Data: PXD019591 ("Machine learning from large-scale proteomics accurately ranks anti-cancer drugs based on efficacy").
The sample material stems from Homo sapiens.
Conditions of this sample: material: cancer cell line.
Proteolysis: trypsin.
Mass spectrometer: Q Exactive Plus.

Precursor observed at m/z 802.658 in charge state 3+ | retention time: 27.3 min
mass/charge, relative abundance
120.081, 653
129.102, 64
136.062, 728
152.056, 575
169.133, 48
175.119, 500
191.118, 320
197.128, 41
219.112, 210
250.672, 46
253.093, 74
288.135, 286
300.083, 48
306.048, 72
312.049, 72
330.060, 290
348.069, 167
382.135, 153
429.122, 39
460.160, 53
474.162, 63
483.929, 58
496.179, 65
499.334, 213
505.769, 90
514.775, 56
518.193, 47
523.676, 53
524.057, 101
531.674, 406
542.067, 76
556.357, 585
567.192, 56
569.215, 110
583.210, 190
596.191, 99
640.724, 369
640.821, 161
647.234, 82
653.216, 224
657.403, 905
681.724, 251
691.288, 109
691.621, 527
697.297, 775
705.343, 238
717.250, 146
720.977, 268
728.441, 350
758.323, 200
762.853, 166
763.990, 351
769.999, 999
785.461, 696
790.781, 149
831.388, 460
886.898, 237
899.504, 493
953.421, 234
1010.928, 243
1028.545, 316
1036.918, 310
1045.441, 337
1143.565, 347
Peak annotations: 175.119 [y1], 499.334 [y4], 556.357 [y5], 657.403 [y6], 728.441 [y7], 785.461 [y8], 899.504 [y9], 1028.545 [y10], 514.775 [y10(2+)], 1143.565 [y11], 640.821 [y12(2+)], 705.343 [y13(2+)], 762.853 [y14(2+)], 831.388 [y15(2+)], 953.421 [y17(2+)], 1010.928 [y18(2+)], 219.112 [b2], 505.769 [y10-H2O(2+)], 886.898 [y16-H2O(2+)], 1045.441 [y19-H3PO4(2+)], 288.135 [b3-H3PO4], 518.193 [b5-H3PO4], 647.234 [b6-H3PO4], 583.210 [b10-H3PO4(2+)], 640.724 [b11-H3PO4(2+)], 790.781 [b14-H3PO4(2+)], 191.118 [a2], 769.999 [p-H3PO4(3+)], 169.133 [int(PV-CO)], 197.128 [int(PV)], 253.093 [int(HD)], 382.135 [int(DEH)], 496.179 [int(HDEN)], 120.081 [F immonium]
Candidate peptides:
- FAS(ph)DDEHDEHDENGATGPVKR: near certain
Modifications: phosphorylation on S3; Formula: C95H141N30O42P; Theoretical neutral mass: 2404.9557 Da; Explained intensity: 62%; Bond coverage: 16 of 20; Stretches of unproven order: F1-A2, D5-E6, P18-K20